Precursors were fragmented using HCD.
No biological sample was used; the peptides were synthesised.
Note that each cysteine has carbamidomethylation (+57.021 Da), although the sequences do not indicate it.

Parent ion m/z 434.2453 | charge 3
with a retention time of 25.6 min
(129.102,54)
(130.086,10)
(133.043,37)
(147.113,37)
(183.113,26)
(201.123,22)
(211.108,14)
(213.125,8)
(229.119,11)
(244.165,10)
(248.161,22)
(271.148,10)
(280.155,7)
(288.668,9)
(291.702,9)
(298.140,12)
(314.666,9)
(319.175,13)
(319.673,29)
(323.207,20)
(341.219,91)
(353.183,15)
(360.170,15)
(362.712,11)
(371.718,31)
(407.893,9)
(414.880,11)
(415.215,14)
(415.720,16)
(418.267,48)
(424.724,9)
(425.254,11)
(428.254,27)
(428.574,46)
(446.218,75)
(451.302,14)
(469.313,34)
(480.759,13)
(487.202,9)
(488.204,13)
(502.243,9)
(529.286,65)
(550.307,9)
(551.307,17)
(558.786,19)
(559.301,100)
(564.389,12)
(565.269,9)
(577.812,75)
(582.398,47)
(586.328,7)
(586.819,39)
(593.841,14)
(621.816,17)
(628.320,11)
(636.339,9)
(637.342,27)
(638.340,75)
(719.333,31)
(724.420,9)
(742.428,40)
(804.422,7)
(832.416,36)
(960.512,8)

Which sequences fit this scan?
RMASLCLKPPK
Match probability: 99%

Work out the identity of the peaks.
y(1)-H2O 129.10, y(1)-NH3 130.09, imm. C(cam) 133.04, y(1) 147.11, internal SL-H2O 183.11, internal SL 201.12, y(2) 244.17, b(5)-H2O^2 271.15, b(5)^2 280.16, y(5)^2 291.70, y(3)-H2O 323.21, y(3) 341.22, b(6)^2 360.17, y(6)^2 371.72, prec-NH3^3 428.57, b(4) 446.22, y(4)-H2O 451.30, y(4) 469.31, b(8)^2 480.76, b(9)^2 529.29, b(5) 559.30, b(10)^2 577.81, y(5) 582.40, b(6) 719.33, y(6) 742.43, a(7) 804.42, b(7) 832.42, b(8) 960.51

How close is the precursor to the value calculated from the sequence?
Calc. m/z 434.2458, error -1.1 ppm.

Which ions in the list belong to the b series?
b4, b5, b6, b7, b8, b9 and b10.

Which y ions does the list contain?
y1, y2, y3, y4, y5 and y6.

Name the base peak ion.
m/z 559.301 = b(5); the first 5 residues (RMASL), charge 1+.